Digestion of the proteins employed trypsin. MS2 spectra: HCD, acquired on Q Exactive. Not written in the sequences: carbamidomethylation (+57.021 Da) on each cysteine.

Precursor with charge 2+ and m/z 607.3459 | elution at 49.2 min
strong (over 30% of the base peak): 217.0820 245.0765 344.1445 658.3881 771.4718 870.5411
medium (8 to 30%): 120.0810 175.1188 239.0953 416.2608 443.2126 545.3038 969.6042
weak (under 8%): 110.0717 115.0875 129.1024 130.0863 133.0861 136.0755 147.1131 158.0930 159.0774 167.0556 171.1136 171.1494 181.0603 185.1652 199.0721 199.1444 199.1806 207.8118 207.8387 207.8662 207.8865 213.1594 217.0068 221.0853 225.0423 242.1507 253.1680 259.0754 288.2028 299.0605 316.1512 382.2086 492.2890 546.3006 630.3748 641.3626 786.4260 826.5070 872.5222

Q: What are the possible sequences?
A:
- DEVVLIEQLR (98%)

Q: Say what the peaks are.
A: y1-NH3 = 158.09 | internal VV-CO = 171.15 | y1 = 175.12 | internal VL-CO = 185.17 | internal VV = 199.14 | internal VL = 213.16 | a2 = 217.08 | internal QL = 242.15 | b2 = 245.08 | y2 = 288.20 | a3 = 316.15 | b3 = 344.14 | y3 = 416.26 | b4 = 443.21 | y4 = 545.30 | y5-NH3 = 641.36 | y5 = 658.39 | y6 = 771.47 | y7 = 870.54 | y8 = 969.60

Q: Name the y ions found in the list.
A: y1, y2, y3, y4, y5, y6, y7 and y8.